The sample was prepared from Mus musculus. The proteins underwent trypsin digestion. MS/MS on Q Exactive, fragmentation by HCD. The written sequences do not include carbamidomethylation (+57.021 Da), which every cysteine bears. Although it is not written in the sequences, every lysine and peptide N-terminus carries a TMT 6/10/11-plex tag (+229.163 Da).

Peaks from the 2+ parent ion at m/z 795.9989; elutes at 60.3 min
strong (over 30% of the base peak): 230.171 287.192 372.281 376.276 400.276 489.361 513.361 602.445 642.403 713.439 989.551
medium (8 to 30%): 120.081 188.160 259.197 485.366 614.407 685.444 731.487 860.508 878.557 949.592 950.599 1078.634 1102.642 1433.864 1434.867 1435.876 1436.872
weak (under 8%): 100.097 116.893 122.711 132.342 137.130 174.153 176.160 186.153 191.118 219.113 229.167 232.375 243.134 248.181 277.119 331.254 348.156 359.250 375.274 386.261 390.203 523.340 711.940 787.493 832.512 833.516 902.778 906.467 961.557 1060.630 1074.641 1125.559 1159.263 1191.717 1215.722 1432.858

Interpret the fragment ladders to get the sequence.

Precursor neutral mass is 1589.983 Da (m/z 795.9989, charge state 2+).

y ladder, starting at 19.018 for water plus a proton, read from the C-terminus:
y1 376.276: +357.258 = K(+229.16)
y2 489.361: +113.085 = L/I
y3 602.445: +113.084 = L/I
y4 731.487: +129.042 = E
y5 878.557: +147.070 = F
y6 949.592: +71.035 = A
y7 1078.634: +129.042 = perhaps E
y8 1191.717: +113.083 = L/I
The gap from the last y ion to the whole peptide (MH+) is 399.27, which corresponds to a gap consistent with A + V, or G + L/I, after taking off the terminal +229.16

b-ion ladder, read starting at the N-terminus, from a single proton (1.007):
b1 287.192: +286.185 = G with the terminal +229.16
b2 400.276: +113.084 = L/I
b3 513.361: +113.085 = L/I
b4 642.403: +129.042 = perhaps E
b5 713.439: +71.036 = A
b6 860.508: +147.069 = F
b7 989.551: +129.043 = E
b8 1102.642: +113.091 = L/I
b9 1215.722: +113.080 = L/I
MH+ minus water minus the last b ion: 357.26 = K(+229.16)

Together the steps give GLL[gap 129.042]AFELLK, with each open stretch written as its mass. Read L as L or I.

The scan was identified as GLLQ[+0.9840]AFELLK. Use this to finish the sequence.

The gap of 129.042 is Q[+0.9840], calculated 129.043.
The peptide's calculated mass is 1589.980 Da.

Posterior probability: 0.99
Identified fragments:
y1 376.276
y2 489.361
y3 602.445
y4 731.487
y5 878.557
y6 949.592
y7 1078.634
y8 1191.717
b1 287.192
b2 400.276
b3 513.361
b4 642.403
b5 713.439
b6 860.508
b7 989.551
b8 1102.642
b9 1215.722
y1-NH3 359.250
y7-H2O 1060.630
a1 259.197
a2 372.281
a3 485.366
a4 614.407
a5 685.444
a6 832.512
a7 961.557
a8 1074.641
internal AF-CO 191.118
internal AF 219.113
internal LQ[+0.9840] 243.134
internal FE 277.119
internal Q[+0.9840]AF 348.156
internal FEL 390.203
immonium F 120.081
intact tag 230.171
y6 13C 950.599